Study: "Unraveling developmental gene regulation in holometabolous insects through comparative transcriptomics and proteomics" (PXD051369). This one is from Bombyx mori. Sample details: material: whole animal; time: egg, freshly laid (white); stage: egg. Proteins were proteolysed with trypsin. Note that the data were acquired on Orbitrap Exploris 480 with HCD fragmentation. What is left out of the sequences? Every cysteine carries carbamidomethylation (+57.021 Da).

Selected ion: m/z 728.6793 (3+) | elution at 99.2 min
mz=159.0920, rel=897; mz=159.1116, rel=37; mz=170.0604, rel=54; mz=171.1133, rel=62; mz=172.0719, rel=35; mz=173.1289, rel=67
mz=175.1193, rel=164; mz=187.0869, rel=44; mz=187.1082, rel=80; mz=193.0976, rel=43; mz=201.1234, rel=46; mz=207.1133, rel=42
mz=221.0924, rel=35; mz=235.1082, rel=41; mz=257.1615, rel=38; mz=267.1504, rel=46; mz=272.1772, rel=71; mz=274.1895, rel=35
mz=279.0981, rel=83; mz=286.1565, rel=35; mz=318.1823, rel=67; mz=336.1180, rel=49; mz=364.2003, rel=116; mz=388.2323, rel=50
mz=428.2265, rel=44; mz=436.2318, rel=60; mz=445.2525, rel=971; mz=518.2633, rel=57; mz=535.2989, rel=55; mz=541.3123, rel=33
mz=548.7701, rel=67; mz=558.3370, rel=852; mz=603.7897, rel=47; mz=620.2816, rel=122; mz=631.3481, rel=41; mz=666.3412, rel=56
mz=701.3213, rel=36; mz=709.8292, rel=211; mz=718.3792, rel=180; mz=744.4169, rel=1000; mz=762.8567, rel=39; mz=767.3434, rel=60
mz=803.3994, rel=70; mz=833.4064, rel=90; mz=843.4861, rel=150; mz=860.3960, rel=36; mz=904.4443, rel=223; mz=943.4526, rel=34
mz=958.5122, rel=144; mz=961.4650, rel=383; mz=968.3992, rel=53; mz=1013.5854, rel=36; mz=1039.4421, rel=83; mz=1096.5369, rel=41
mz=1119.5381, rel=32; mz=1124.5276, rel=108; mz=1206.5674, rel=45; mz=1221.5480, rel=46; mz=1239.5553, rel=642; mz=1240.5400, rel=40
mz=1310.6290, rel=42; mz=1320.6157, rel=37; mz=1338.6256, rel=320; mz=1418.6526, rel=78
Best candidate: IGFFSVDPDSSQTHMVFNR, probability 99%
Chemical formula: C97H142N26O30S | Theoretical neutral mass: 2183.0106 Da | Mass error: +2.5 ppm | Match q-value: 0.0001 | Source protein: Probable glutamine--tRNA ligase (A0A8R2R210) | Protein positions: 752-770 | Protein's organism: Bombyx mori | Observed mass: 2183.016 Da
Assignments: b2 (171.1133) | y1 (175.1193) | b3 (318.1823) | y3 (436.2318) | y4 (535.2989) | y10(2+) (603.7897) | y5 (666.3412) | y12-NH3(2+) (701.3213) | y12(2+) (709.8292) | y13(2+) (767.3434) | y6 (803.3994) | y15(2+) (860.3960) | y7 (904.4443) | y9 (1119.5381) | y10 (1206.5674) | y12 (1418.6526)